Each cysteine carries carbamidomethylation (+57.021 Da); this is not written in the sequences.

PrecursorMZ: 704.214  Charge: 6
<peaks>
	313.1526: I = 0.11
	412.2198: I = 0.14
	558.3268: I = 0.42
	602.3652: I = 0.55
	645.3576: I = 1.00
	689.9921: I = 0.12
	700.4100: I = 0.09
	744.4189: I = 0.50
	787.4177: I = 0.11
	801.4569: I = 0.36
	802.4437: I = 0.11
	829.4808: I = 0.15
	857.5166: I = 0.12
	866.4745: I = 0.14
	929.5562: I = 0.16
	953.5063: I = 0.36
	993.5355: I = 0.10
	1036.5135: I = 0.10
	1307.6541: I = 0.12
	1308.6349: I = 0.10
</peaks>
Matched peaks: 558.3268: y6; 645.3576: y7 +S; 744.4189: y8 +V; 857.5166: y9 +I; 700.4100: b6; 801.4569: b7 +T; 929.5562: b8 +K; 787.4177: b14(2+)
Hits: {"RLPIGYTKPDSPTFIIDESGHKLANGQQGEIIVSGPAVSK": "60%"}

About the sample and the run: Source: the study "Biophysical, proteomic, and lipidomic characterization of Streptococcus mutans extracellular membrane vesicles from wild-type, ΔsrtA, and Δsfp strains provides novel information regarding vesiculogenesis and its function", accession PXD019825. The sample originates from Streptococcus mutans serotype C. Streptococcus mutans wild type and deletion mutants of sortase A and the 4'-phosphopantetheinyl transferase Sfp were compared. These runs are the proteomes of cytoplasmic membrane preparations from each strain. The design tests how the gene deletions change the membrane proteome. Conditions of this sample: material: cytoplasmic membrane; medium: Terleckyj defined medium; genotype: srtA deletion. For digestion, trypsin was used. The spectra were recorded on Q Exactive HF.